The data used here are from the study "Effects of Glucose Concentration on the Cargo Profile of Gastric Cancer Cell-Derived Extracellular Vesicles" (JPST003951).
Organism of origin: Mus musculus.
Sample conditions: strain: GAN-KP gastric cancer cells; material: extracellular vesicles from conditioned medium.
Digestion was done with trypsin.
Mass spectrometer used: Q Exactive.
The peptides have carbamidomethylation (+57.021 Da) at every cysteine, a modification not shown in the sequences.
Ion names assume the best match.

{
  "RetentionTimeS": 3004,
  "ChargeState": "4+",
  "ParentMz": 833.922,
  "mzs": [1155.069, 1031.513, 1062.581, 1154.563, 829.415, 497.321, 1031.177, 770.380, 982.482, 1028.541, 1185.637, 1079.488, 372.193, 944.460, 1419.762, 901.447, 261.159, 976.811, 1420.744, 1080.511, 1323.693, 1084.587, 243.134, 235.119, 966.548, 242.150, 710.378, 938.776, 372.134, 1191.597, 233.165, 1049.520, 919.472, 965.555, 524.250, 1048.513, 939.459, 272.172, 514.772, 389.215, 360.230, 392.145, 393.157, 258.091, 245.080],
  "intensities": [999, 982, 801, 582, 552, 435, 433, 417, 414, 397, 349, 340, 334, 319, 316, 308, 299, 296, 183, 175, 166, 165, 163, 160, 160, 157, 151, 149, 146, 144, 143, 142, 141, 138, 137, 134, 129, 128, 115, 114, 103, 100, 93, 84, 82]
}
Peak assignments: 272.17 = y2+ +PR, 497.32 = y4+ +PK, 1084.59 = y9+, 1185.64 = y10+ +T, 1419.76 = y12+ +PH, 710.38 = y12++, 1154.56 = y19++, 901.45 = y23+++, 944.46 = y24+++ +E, 1031.18 = y26+++ +FL, 242.15 = b2+ +QL, 389.22 = b3+ +F, 372.19 = b3-NH3+, 829.42 = precursor-H2O++++, 372.13 = int(PCN), 1031.51 = y26+++ 13C, 1155.07 = y19++ 13C
Potential peptides:
1. QLFLEGSLHPCNILMCPHTCVTNLPKPR: fairly high, 90%
Mods: only the fixed ones
Elemental formula: C145H234N42O40S4
Calculated monoisotopic mass: 3331.6450 Da
Explained intensity: 53%
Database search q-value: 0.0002
From protein: Disco-interacting protein 2 homolog B (Dip2b, Q3UH60)
Organism: Mus musculus